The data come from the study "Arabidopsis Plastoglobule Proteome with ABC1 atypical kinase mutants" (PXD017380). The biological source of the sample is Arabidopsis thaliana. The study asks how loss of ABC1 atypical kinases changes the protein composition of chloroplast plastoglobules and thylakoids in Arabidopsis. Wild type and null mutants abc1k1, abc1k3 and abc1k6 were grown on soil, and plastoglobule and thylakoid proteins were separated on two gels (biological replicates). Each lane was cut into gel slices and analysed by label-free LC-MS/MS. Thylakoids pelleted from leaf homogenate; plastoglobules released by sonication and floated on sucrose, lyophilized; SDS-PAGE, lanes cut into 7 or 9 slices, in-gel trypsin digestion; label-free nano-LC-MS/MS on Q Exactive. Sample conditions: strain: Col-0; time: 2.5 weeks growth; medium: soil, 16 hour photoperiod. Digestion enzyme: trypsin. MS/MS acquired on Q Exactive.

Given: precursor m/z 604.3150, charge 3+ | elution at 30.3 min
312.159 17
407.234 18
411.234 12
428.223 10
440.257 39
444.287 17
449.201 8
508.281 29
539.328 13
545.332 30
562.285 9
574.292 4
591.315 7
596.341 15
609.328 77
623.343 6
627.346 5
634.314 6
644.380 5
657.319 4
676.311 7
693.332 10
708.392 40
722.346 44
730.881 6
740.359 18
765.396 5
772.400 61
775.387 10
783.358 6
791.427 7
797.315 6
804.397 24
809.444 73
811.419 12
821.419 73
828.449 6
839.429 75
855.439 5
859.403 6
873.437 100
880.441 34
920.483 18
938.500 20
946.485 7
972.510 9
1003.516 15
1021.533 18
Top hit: ENGVKPDVVTYTTLM(ox)K (probable, 90%)
Mods: oxidation on M15
Formula: C79H131N19O27S
Monoisotopic mass: 1809.9183 Da
Share of listed intensity explained: 71%
Backbone bonds with an ion: 7 of 15
Measured neutral mass: 1809.923 Da
Peak assignments: 873.437 [y7]; 609.328 [y5]; 839.429 [b8]; 821.419 [b8-H2O]; 809.444 [y7-CH4SO]; 772.400 [y6]; 722.346 [b7-H2O]; 708.392 [y6-CH4SO]; 545.332 [y5-CH4SO]; 508.281 [y4]; 938.500 [b9]; 740.359 [b7]; 1021.533 [b10-H2O]; 407.234 [y3]; 920.483 [b9-H2O]; 312.159 [int. PDV]; 428.223 [y7-H2O²⁺]; 972.510 [y8]; 591.315 [y5-H2O]; 855.439 [y7-H2O]